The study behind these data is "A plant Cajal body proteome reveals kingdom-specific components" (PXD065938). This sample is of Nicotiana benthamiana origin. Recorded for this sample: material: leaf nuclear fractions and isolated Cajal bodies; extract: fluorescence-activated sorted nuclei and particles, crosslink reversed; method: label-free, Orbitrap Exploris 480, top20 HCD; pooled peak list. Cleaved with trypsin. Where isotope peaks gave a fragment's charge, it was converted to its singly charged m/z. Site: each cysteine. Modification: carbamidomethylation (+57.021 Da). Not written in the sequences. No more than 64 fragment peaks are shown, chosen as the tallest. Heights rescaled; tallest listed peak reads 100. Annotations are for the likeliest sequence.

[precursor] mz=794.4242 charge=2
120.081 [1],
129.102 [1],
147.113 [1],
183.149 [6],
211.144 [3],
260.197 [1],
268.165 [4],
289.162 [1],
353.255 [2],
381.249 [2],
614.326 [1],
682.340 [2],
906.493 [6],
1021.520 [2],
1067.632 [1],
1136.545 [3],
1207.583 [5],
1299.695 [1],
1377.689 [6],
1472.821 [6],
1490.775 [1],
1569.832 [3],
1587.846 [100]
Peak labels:
m/z 289.162: y3 +GGR
m/z 614.326: y6 +PVE
m/z 1067.632: y10
m/z 1472.821: y13 +YLE
m/z 1299.695: b11
m/z 1587.846: precursor
Matches: {"DYLELALRPVEGGR": 0.90}
Modifications: none
Elemental formula: C70H114N20O22
Cleavages seen: 4 of 13
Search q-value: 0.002
Neutral mass: 1586.834 Da
Order not shown by the fragments: Y2-E4, L5-R8, P9-E11, G12-R14